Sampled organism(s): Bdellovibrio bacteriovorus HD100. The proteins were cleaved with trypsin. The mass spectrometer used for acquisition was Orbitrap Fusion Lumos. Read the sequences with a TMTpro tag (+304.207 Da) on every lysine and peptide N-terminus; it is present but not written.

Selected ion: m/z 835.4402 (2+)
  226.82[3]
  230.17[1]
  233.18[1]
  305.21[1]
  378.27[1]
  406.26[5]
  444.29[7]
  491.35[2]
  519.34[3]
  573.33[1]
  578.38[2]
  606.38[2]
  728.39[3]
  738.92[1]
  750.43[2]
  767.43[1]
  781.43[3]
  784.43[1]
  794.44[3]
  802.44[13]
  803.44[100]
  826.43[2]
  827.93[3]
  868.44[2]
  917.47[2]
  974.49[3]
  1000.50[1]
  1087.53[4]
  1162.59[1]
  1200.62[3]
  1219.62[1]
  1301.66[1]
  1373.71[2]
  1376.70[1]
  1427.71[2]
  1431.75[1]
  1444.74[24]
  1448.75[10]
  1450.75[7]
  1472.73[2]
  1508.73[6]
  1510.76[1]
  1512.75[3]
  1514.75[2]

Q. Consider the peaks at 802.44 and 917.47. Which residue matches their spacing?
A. A residue mass of 115.03, that of aspartate (D), matches the observed gap of 115.03.

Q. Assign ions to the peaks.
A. 444.29 [y4], 573.33 [y5 +E], 802.44 [y7 +QT], 917.47 [y8 +D], 406.26 [b1 +T], 519.34 [b2 +I], 606.38 [b3 +S], 868.44 [b5 +M(ox)D], 784.43 [y7-H2O], 1000.50 [y9-CH4SO], 1087.53 [y10-CH4SO], 1200.62 [y11-CH4SO], 1162.59 [b8-CH4SO], 1219.62 [b9-CH4SO], 378.27 [a1], 491.35 [a2], 578.38 [a3], 803.44 [prec-CH4SO++], 826.43 [prec-H2O++], 305.21 [cleaved tag]

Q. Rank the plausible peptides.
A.
1) TISM(ox)DQTEGLVR | secure, 99%

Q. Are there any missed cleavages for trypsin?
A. None present.